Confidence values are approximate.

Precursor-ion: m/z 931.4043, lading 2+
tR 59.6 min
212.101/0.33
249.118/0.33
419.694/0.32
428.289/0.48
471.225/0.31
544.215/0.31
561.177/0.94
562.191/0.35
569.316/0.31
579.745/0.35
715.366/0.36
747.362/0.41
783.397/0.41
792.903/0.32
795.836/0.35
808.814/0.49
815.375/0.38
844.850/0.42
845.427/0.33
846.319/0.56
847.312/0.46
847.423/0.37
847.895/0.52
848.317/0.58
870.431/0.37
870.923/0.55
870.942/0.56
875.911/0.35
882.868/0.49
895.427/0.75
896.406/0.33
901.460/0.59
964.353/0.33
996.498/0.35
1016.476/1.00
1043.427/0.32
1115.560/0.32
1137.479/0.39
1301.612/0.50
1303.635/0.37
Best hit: PC[+71.0371]C[+71.0371]DWVGDEGAGHFVK (prob. 70%) or something unlisted (prob. 30%)
Observed mass: 1860.794 Da
Peak identities: {"471.225": "y9-H2O++", "561.177": "b4", "808.814": "b14++", "846.319": "b6", "882.868": "y15++", "1016.476": "y10", "1115.560": "y11", "1301.612": "y12"}

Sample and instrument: The sample was obtained from Homo sapiens. Experimental condition: material: cerebral cortex; clinical group: Alzheimer disease; extract: sarkosyl-insoluble fraction. The proteins were cleaved with trypsin. The instrument in this experiment was timsTOF Pro.